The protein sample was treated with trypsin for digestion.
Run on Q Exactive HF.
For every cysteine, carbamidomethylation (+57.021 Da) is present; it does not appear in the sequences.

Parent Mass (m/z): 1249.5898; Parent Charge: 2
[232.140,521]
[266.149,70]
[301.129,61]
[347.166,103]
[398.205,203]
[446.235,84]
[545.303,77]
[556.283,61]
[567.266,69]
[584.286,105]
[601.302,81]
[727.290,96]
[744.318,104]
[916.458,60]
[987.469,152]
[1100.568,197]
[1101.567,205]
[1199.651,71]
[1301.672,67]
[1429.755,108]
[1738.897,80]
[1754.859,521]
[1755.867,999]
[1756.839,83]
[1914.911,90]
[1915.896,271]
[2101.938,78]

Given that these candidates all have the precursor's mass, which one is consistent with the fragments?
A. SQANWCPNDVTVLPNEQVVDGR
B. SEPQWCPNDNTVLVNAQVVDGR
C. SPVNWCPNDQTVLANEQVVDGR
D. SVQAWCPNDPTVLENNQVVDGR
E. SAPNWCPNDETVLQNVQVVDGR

C fits best. The b and y ion matches total 5 for A, 4 for B, 13 for C, 4 for D and 4 for E.

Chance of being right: 0.99
Ion assignments: 232.140 y2, 347.166 y3, 446.235 y4, 545.303 y5, 916.458 y8, 987.469 y9, 1100.568 y10, 1199.651 y11, 1754.859 y16, 1914.911 y17, 398.205 b4, 584.286 b5, 744.318 b6, 266.149 b3-H2O, 567.266 b5-NH3, 727.290 b6-NH3, 301.129 internal-NW, 1101.567 y10 M+1, 1755.867 y16 M+1